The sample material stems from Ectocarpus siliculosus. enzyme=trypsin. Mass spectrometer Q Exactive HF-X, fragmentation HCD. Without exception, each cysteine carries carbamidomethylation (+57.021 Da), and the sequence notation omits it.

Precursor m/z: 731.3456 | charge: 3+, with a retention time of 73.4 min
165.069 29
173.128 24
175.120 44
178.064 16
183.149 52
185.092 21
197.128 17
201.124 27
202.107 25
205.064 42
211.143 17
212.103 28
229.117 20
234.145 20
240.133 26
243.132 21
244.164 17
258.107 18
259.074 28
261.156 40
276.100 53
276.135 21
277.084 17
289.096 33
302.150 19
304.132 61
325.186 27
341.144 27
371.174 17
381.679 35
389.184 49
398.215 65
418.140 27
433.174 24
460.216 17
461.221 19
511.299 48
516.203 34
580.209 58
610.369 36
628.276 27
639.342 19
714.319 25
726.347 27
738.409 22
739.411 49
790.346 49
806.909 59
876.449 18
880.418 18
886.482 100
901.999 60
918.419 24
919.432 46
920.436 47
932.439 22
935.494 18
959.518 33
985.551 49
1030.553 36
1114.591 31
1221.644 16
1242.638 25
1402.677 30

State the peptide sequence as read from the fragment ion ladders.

At charge 3+, a precursor m/z of 731.3456 gives a neutral mass of 2191.015 Da.

Start at 19.018 (water plus a proton) and follow the y series from the C-terminus:
y2 261.156: +242.138 = perhaps E + L/I, or K + N (order unknown)
y3 398.215: +137.059 = H
y4 511.299: +113.084 = L/I
y5 610.369: +99.070 = V
y6 739.411: +129.042 = E
y7 886.482: +147.071 = F
y8 985.551: +99.069 = V
y9 1114.591: +129.040 = E
y10 1242.638: +128.047 = Q
y11 1402.677: +160.039 = C(+57.02)
Step from the final y ion to the whole peptide (MH+): 789.35 = an unread stretch

With a proton (1.007) as the starting point, the b ladder from the N-terminus reads:
b2 205.064: +204.057 = perhaps G + M(+15.99) (order unknown)
b3 304.132: +99.068 = V
b4 433.174: +129.042 = E
b5 580.209: +147.035 = M(+15.99)
b7 790.346: +210.137 = perhaps L/I + P (order unknown)

Reading, N- to C-terminus: [204.057 Da]VEM[Oxidation][210.137 Da]CQEVFEVLH[242.138 Da] (unresolved stretches are given as masses). L stands for leucine or isoleucine, which have the same mass.

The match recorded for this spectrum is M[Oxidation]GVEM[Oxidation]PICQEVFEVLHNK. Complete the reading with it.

- M[Oxidation]G: calculated 204.057, observed 204.057
- PI: calculated 210.137, observed 210.137
- NK: calculated 242.138, observed 242.138
Peptide mass: 2191.011 Da (calculated).

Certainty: confident, 99%
Fragment assignments: b(2) (205.06), b(3)-CH4SO (240.13), y(2) (261.16), a(3) (276.14), b(3) (304.13), internal PIC (371.17), y(3) (398.22), internal CQE (418.14), b(4) (433.17), y(4) (511.30), b(5) (580.21), y(5) (610.37), internal PICQE (628.28), b(7)-CH4SO (726.35), y(6) (739.41), b(7) (790.35), y(13)++ (806.91), y(7) (886.48), y(8) (985.55), y(9) (1114.59), y(10) (1242.64), y(11) (1402.68)